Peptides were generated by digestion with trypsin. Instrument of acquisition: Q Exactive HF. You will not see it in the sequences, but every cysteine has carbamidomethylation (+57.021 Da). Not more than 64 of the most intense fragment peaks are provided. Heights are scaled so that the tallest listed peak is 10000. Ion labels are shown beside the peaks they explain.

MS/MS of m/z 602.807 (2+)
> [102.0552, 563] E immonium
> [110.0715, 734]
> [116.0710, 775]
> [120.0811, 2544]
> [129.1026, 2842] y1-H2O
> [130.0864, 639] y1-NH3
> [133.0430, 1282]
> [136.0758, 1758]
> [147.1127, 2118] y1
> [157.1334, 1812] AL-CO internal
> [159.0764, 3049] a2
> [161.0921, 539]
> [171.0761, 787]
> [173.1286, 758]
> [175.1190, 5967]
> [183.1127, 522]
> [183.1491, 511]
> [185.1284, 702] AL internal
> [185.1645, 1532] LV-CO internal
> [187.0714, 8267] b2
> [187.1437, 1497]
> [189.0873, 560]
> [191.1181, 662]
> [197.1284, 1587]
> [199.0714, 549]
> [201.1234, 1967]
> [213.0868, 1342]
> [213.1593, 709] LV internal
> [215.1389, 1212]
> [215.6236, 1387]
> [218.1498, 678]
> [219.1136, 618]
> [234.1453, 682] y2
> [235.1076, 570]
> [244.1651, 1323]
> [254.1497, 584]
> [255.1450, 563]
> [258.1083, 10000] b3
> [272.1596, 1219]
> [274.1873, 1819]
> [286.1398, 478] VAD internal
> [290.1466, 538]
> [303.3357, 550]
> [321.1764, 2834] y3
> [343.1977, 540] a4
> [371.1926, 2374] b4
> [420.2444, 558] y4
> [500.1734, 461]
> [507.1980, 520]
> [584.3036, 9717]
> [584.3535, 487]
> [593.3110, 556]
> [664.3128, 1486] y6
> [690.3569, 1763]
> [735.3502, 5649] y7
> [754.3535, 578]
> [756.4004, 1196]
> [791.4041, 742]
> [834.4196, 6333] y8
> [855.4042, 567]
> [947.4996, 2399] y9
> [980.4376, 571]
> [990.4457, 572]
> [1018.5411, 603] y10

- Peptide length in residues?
  The peptide has 12 residues.

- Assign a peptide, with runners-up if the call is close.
  DAALVADEVSSK [99%]

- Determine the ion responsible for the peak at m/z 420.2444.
  The peak at m/z 420.2444 is assigned to y4, which represents the last 4 residues (VSSK), charge 1+.